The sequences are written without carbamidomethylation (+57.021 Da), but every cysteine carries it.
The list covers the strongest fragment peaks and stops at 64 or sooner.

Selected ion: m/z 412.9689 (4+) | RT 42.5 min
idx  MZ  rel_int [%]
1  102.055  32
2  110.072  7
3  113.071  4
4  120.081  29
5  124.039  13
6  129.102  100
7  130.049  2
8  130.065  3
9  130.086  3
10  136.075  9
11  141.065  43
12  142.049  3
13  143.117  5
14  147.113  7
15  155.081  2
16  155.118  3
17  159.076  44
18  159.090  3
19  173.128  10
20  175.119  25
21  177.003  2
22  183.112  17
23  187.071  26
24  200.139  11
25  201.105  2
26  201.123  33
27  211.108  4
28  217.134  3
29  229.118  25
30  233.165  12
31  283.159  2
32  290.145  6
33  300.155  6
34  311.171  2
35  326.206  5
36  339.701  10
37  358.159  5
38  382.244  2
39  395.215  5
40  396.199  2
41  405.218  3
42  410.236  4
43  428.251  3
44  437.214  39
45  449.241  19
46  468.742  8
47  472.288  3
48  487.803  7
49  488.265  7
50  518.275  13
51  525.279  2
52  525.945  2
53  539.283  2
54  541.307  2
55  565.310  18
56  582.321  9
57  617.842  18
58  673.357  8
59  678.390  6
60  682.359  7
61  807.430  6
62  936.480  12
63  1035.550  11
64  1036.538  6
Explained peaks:
y1 +R: 175.119
y2 +D: 290.145
y3 +F: 437.214
y4 +K: 565.310
y4(2+): 283.159
y5 +L: 678.390
y5(2+): 339.701
y6 +E: 807.430
y7 +E: 936.480
y7(2+): 468.742
y8 +V: 1035.550
y8(2+): 518.275
y9(2+) +K: 582.321
y10(2+) +A: 617.842
y11(2+) +E: 682.359
y12(3+) +V: 488.265
b2 +GE: 187.071
y6-H2O(2+): 395.215
y11-H2O(2+): 673.357
a2: 159.076
int(AK): 200.139
int(EV-CO): 201.123
int(EV-H2O): 211.108
int(EV): 229.118
int(VEA): 300.155
int(EVE): 358.159
int(VEAK): 428.251
Imm-E: 102.055
Imm-F: 120.081
Candidate: GEVEAKVEELKFDR - 0.99
Calculated monoisotopic mass: 1647.8468 Da | Precursor mass error: -0.2 ppm | Cleavages seen: 12 of 13 | Source protein: Protein HTATIP2 (HTATIP2, Q9BUP3) | Location: 148-161 | Measured neutral mass: 1647.846 Da | Stretches of unproven order: G1-E2

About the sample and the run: organism=Homo sapiens. Conditions of this sample: material: ejaculated spermatozoa. Digestion enzyme: trypsin. Fragmentation used: HCD.